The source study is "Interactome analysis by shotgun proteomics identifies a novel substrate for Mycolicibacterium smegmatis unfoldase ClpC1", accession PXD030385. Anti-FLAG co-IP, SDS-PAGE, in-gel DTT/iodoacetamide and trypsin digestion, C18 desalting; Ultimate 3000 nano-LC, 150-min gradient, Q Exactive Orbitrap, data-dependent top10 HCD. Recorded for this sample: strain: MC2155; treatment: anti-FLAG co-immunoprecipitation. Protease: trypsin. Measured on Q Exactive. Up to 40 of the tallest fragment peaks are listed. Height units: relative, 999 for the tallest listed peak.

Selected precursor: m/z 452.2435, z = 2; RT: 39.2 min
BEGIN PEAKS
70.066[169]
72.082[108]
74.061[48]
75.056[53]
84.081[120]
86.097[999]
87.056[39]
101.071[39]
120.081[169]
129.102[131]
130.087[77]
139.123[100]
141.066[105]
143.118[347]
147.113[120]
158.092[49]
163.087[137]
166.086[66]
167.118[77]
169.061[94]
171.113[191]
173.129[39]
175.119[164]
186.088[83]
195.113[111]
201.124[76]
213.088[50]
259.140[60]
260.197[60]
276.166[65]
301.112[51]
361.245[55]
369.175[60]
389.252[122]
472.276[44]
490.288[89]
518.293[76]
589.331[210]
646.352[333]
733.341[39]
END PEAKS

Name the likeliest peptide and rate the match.
- ANDIETLK (confident, 99%)

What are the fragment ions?
y1 (147.113), y2 (260.197), y3 (361.245), y4 (490.288), b2 (186.088), b3 (301.112), y1-H2O (129.102), y1-NH3 (130.087), y4-H2O (472.276), b2-NH3 (169.061), a2 (158.092), Imm-T (74.061), Imm-K-NH3 (84.081), Imm-L/I (86.097), Imm-N (87.056)

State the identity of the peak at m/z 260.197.
At m/z 260.197: y2, corresponding to the last 2 residues (LK), charge 1+.

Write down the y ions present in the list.
y1, y2, y3 and y4.

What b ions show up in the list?
b2 and b3.